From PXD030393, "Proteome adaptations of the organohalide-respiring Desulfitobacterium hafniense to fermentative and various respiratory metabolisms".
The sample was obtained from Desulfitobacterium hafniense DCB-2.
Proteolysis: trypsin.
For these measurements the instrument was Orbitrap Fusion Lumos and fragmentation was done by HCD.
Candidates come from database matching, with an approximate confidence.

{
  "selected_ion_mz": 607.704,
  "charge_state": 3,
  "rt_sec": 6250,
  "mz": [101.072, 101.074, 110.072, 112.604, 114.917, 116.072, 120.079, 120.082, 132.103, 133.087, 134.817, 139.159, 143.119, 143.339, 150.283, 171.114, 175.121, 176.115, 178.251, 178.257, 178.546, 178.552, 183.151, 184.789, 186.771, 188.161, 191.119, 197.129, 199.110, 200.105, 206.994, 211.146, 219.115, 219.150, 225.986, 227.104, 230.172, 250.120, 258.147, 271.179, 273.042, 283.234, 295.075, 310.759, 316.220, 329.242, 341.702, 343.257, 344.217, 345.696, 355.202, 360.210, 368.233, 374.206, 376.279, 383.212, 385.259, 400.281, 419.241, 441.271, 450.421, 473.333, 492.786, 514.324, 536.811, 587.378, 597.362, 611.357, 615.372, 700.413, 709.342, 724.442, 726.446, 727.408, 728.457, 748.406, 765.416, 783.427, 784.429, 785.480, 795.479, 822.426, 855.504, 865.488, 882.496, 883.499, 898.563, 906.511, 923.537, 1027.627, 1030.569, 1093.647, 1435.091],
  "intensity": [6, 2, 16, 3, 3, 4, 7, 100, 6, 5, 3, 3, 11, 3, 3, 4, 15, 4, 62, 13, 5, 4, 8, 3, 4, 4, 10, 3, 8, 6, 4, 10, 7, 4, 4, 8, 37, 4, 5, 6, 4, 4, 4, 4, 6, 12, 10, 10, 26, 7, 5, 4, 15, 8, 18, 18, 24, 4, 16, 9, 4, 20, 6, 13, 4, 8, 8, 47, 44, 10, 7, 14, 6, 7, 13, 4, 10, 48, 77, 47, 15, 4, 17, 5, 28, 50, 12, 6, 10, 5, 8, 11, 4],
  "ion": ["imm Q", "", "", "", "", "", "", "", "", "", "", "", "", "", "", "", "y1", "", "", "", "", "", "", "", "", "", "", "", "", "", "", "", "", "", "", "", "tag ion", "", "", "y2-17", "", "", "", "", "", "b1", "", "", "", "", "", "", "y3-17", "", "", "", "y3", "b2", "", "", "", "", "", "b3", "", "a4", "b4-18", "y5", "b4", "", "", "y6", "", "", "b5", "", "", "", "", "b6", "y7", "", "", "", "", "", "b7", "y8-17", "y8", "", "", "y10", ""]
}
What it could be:
1) [TMT6plex]-VANTIGLQALPEPLR - firm, 99%
PTMs: a TMT 6/10/11-plex tag on the N-terminus | Formula: C79[13C]4H142N21[15N]O23 | Monoisotopic mass: 1820.0723 Da | Share of listed intensity explained: 31% | Bond coverage: 12 of 14 | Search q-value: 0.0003 | Source protein: Probable cell division protein WhiA (whiA, B8FXW4) | Protein positions: 248-262 | Species: Desulfitobacterium hafniense | Neutral mass: 1820.090 Da | Residues the ladder does not order: P11-E12, P13-L14